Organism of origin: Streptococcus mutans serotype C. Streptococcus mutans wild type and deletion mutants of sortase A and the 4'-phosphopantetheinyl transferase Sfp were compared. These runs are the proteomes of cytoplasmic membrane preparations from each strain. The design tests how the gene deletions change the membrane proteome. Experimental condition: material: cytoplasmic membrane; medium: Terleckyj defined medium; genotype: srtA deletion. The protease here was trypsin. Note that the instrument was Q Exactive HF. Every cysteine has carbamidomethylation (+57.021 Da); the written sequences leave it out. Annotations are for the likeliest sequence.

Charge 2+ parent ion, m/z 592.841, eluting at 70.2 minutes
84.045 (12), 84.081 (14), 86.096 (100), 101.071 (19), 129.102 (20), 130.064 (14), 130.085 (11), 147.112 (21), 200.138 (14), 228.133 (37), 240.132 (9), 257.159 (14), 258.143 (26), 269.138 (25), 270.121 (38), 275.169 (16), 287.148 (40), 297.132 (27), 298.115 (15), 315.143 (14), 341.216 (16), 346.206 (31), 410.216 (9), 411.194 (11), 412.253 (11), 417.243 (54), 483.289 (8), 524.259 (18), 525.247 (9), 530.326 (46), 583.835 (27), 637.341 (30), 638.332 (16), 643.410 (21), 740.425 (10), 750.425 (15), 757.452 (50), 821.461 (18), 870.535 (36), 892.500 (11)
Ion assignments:
84.045,immonium Q-NH3
84.081,immonium K-NH3
86.096,immonium L/I
101.071,a1
129.102,y1-H2O
130.085,y1-NH3
147.112,y1
200.138,int. IN-CO
228.133,int. IN
257.159,y2-H2O
258.143,y2-NH3
275.169,y2
287.148,a2
297.132,b2-H2O
298.115,b2-NH3
315.143,b2
341.216,int. INI
346.206,y3
410.216,b3-H2O
412.253,int. NIIA
417.243,y4
524.259,b4-H2O
525.247,b4-NH3
530.326,y5
583.835,precursor-H2O++
637.341,b5-H2O
638.332,b5-NH3
643.410,y6
740.425,y7-NH3
750.425,b6-H2O
757.452,y7
821.461,b7-H2O
870.535,y8
892.500,b8-H2O
Hits:
- QWINIIAAQK [near certain, 99%]
Modified residues: none
Chemical formula: C55H89N15O14
Share of listed intensity explained: 89%
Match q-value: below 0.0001